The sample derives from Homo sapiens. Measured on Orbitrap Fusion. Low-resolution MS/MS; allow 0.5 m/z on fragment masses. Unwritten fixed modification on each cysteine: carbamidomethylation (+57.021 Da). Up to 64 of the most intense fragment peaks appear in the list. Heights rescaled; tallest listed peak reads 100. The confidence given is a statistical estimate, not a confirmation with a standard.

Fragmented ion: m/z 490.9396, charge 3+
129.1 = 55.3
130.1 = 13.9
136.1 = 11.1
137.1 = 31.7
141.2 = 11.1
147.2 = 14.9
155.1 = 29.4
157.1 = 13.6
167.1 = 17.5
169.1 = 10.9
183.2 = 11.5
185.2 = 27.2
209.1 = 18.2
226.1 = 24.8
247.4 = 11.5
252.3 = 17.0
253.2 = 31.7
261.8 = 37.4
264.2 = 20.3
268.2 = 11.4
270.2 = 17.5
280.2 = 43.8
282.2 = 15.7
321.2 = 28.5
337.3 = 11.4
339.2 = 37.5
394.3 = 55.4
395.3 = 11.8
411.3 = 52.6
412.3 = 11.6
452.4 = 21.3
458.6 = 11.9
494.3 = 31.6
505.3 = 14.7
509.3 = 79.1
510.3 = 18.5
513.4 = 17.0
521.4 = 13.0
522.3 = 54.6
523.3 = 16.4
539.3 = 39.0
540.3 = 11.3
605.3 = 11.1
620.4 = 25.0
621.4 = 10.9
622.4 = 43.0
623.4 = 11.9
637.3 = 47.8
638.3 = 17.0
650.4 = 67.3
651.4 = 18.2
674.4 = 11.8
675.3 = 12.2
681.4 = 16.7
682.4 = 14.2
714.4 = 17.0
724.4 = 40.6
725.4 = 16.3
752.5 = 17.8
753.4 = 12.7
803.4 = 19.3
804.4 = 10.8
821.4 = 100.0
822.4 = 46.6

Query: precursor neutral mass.
M = (m/z − 1.00728) × 3 = 1469.797 Da.

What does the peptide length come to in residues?
It contains 13 residues.

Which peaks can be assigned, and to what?
185.2,y1 +R[Label:13C(6)15N(4)]
282.2,y2 +P
339.2,y3 +G
452.4,y4 +L
509.3,y5 +G
637.3,y6 +Q
724.4,y7 +S
821.4,y8 +P
411.3,y8++
539.3,y10++ +QQ
280.2,b2 +R[Label:13C(6)15N(4)]L
394.3,b3 +N
522.3,b4 +Q
261.8,b4++
650.4,b5 +Q
167.1,y1-H2O
264.2,y2-H2O
321.2,y3-H2O
620.4,y6-NH3
505.3,b4-NH3
252.3,a2
395.3,b3 isotope
523.3,b4 isotope
621.4,y6-NH3 isotope
638.3,y6 isotope
651.4,b5 isotope
725.4,y7 isotope
822.4,y8 isotope

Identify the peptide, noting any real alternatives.
1. R[Label:13C(6)15N(4)]LNQQPSQGLGPR[Label:13C(6)15N(4)] (99%)

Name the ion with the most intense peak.
m/z 821.4 corresponds to y8, i.e. the last 8 residues (PSQGLGPR), charge 1+.

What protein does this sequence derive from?
Guanine nucleotide-binding protein-like 1 (GNL1, P36915), residues 62 to 74.

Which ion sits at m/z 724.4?
What appears at m/z 724.4 is y7, namely the last 7 residues (SQGLGPR), charge 1+.

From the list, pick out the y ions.
y1, y2, y3, y4, y5, y6, y7, y8 and y10.